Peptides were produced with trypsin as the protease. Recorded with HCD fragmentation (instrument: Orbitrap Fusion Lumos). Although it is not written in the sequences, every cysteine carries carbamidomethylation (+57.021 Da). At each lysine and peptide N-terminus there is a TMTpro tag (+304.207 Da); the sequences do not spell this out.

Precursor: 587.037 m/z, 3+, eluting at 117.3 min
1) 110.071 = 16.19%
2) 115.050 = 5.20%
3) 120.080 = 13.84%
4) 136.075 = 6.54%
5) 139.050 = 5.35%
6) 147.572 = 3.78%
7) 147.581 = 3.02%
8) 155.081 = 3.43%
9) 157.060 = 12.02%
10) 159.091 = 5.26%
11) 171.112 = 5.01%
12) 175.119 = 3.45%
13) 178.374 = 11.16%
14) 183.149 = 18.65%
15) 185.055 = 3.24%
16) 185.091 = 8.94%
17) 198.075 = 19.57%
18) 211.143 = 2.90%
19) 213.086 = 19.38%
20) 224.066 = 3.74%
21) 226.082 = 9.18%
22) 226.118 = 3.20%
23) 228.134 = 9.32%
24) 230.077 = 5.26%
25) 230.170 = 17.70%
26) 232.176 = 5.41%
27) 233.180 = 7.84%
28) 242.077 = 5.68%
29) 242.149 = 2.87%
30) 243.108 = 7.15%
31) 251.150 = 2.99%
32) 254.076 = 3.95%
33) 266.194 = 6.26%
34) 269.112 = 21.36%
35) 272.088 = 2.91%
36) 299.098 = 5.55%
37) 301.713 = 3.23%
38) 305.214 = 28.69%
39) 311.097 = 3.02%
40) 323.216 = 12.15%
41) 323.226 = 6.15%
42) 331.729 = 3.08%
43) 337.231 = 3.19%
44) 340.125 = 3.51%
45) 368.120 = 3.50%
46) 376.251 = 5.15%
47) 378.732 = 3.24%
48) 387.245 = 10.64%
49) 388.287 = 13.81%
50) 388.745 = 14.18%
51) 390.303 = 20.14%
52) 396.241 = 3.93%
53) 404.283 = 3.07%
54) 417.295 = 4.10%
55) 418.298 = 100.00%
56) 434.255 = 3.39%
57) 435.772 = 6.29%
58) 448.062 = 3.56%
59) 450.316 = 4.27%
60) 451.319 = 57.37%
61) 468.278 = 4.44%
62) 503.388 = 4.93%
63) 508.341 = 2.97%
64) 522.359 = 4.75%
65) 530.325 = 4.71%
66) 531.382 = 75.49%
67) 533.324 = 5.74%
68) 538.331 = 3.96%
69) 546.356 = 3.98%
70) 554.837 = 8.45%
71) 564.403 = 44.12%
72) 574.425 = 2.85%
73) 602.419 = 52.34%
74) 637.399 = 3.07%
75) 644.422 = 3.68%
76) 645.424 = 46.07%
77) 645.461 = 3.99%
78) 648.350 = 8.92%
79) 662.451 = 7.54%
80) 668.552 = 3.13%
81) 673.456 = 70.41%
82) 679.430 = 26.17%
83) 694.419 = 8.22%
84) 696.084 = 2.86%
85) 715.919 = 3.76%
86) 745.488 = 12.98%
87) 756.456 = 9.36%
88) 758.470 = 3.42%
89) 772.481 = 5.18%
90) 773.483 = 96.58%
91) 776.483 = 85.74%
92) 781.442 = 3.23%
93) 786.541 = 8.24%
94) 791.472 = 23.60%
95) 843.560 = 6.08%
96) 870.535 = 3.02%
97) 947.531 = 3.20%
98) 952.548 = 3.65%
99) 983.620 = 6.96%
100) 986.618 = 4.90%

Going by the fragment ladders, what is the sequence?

The precursor ion at m/z 587.037 carries charge 3+, so its neutral mass is 1758.089 Da.

The y series goes from the C-terminus, and its starting value is water plus a proton (19.018):
y1 451.319: +432.301 = K(+304.21)
y2 564.403: +113.084 = L/I
y3 679.430: +115.027 = D
y4 776.483: +97.053 = P
y6 986.618: +210.135 = a gap that fits L/I + P (order open)
Final y -> MH+: 772.48 = an unread stretch

b series (read from the N-terminus; start 1.007, a proton):
b1 418.298: +417.291 = L/I with the terminal +304.21
b2 531.382: +113.084 = L/I
b3 645.424: +114.042 = N
b4 773.483: +128.059 = Q
b5 870.535: +97.052 = P
b6 983.620: +113.085 = L/I

The peptide comes out as LINQPLPDLK, calculated mass 1758.090 Da. Telling L from I takes more than these masses.

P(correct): 99%
Assignments:
m/z 451.319: y1
m/z 564.403: y2
m/z 679.430: y3
m/z 776.483: y4
m/z 388.745: y4 2+
m/z 986.618: y6
m/z 418.298: b1
m/z 531.382: b2
m/z 645.424: b3
m/z 773.483: b4
m/z 870.535: b5
m/z 983.620: b6
m/z 758.470: y4-H2O
m/z 756.456: b4-NH3
m/z 390.303: a1
m/z 503.388: a2
m/z 745.488: a4
m/z 183.149: PL-CO internal
m/z 185.091: PD-CO internal
m/z 211.143: PL internal
m/z 213.086: PD internal
m/z 226.118: QP internal
m/z 228.134: IN internal
m/z 243.108: NQ internal
m/z 305.214: intact tag